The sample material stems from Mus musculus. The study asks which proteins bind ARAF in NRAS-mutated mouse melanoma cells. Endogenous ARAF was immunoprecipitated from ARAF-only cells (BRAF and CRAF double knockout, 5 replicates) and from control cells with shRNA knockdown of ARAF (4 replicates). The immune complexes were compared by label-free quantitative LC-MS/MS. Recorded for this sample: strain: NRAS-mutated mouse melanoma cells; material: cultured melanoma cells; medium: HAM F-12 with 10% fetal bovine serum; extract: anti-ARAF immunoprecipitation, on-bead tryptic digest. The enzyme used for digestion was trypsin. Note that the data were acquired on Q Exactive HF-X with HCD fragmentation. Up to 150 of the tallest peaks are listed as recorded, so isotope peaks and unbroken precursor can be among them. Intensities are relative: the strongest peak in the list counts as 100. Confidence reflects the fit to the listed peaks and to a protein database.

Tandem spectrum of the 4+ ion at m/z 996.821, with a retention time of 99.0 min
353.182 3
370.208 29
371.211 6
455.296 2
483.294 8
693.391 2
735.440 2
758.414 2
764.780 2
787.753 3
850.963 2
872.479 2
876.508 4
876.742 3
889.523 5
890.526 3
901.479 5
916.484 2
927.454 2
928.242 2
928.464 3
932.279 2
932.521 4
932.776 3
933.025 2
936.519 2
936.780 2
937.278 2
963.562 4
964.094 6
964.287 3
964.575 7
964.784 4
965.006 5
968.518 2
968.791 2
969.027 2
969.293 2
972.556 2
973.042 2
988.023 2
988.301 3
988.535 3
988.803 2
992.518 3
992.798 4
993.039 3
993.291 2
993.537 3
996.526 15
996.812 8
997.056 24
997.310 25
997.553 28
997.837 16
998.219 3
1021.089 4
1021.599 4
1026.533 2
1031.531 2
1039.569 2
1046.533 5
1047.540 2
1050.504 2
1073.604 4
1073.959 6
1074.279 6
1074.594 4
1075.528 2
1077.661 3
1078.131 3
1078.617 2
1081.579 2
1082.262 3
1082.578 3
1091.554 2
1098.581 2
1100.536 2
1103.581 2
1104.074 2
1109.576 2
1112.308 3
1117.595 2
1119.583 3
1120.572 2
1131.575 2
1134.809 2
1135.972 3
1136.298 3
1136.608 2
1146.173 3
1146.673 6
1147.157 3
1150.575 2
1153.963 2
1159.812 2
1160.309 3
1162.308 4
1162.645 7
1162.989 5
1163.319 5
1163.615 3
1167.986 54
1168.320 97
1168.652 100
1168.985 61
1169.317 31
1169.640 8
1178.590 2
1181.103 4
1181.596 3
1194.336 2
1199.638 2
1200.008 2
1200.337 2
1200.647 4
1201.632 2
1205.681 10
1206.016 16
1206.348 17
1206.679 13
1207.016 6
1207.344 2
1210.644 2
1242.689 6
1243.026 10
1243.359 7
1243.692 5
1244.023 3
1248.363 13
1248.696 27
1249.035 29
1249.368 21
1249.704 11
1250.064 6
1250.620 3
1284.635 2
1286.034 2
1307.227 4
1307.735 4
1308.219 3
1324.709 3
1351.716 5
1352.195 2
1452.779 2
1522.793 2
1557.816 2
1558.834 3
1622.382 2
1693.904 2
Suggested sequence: LQQLPADFGRLVNLQHLDLLNNRLVTLPVSFAQLK
Probability: 90%
Mods: none; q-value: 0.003; Source protein: Leucine-rich repeat-containing protein 59 (Lrrc59, Q922Q8); Protein's organism: Mus musculus; Precursor neutral mass: 3983.255 Da
Annotation:
| m/z | ion |
|---|---|
| 1168.652 | y31^3+ 2nd isotope |
| 1168.320 | y31^3+ isotope |
| 1168.985 | y31^3+ 3rd isotope |
| 1167.986 | y31^3+ |
| 1249.035 | y33^3+ 2nd isotope |
| 370.208 | b3 |
| 997.553 | p^4+ 3rd isotope |
| 1248.696 | y33^3+ isotope |
| 997.310 | p^4+ 2nd isotope |
| 997.056 | p^4+ isotope |
| 1249.368 | y33^3+ 3rd isotope |
| 1206.348 | y32^3+ 2nd isotope |
| 1206.016 | y32^3+ isotope |
| 1248.363 | y33^3+ |
| 1206.679 | y32^3+ 3rd isotope |
| 1205.681 | y32^3+ |
| 996.812 | p^4+ |
| 483.294 | b4 |
| 1146.673 | y20^2+ isotope |
| 371.211 | b3 isotope |
| 889.523 | y8 |
| 1073.604 | y28^3+ |
| 963.562 | y17^2+ |
| 1021.599 | y18^2+ isotope |
| 1021.089 | y18^2+ |
| 1146.173 | y20^2+ |
| 890.526 | y8 isotope |
| 353.182 | b3-17 |
| 455.296 | a4 |
| 1693.904 | b15 |
| 693.391 | y6 |
| 1109.576 | b10-17 |
| 1452.779 | b13 |
| 972.556 | b17^2+ |
| 872.479 | y8-17 |